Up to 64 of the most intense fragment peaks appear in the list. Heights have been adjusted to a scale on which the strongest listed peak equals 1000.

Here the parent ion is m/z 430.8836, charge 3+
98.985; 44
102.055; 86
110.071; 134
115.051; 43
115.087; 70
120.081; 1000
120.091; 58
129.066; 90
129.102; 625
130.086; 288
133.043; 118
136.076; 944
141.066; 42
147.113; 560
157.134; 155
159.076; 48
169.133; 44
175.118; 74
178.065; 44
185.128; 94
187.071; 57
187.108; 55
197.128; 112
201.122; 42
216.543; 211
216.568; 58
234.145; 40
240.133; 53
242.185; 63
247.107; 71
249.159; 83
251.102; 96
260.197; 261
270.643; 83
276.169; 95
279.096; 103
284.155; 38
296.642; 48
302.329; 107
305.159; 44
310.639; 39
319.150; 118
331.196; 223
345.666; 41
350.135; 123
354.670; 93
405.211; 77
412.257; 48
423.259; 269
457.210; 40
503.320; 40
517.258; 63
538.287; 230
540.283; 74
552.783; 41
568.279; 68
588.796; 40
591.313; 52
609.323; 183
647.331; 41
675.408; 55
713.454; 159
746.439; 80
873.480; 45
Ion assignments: 120.08 imm. F, 136.08 imm. Y, 129.10 y1-H2O, 147.11 y1, 130.09 y1-NH3, 423.26 y3, 260.20 y2, 538.29 y4, 609.32 y5, 350.14 internal ADY, 279.10 internal DY, 251.10 internal DY-CO, 276.17 b2, 102.06 imm. E, 405.21 b3, 540.28 a4, 568.28 b4, 242.19 y2-H2O, 187.07 internal AD, 591.31 y5-H2O, 159.08 internal AD-CO
Proposed peptide: FKEYNADYLK, probability 99%
Modified residues: none
Elemental formula: C61H87N13O18
Error: -0.2 ppm
Matched intensity: 62%
Cleavages seen: 8 of 9
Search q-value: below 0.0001

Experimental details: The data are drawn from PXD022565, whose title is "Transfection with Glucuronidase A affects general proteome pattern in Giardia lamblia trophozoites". The sample material stems from Giardia duodenalis assemblage B. Recorded for this sample: strain: WBC6; material: trophozoites; genotype: wild type (untransfected); medium: modified TYI-S-33. Proteins were digested with trypsin. Instrument: Q Exactive HF, HCD.